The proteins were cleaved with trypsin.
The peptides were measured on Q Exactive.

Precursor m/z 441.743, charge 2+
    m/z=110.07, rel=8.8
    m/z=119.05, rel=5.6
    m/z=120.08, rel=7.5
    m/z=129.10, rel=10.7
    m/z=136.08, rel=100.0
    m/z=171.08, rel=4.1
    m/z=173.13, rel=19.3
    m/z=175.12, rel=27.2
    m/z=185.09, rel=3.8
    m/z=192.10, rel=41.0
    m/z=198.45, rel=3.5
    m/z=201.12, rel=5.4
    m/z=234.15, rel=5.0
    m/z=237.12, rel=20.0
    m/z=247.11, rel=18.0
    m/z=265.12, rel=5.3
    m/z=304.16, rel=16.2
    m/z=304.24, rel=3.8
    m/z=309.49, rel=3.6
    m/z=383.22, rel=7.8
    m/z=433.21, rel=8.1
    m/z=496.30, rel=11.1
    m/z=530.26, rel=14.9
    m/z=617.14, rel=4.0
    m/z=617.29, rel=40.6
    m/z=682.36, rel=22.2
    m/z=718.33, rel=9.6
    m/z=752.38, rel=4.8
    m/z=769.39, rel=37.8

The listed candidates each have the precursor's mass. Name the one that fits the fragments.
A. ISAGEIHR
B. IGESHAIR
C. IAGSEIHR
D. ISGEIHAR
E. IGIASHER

Result: D, ISGEIHAR. b and y ions matched in the spectrum: 4 for A, 3 for B, 2 for C, 6 for D and 3 for E.

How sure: 99%
Ion assignments: 175.12 y1 | 383.22 y3 | 496.30 y4 | 682.36 y6 | 769.39 y7 | 201.12 b2 | 752.38 y7-NH3 | 173.13 a2 | 110.07 Imm-H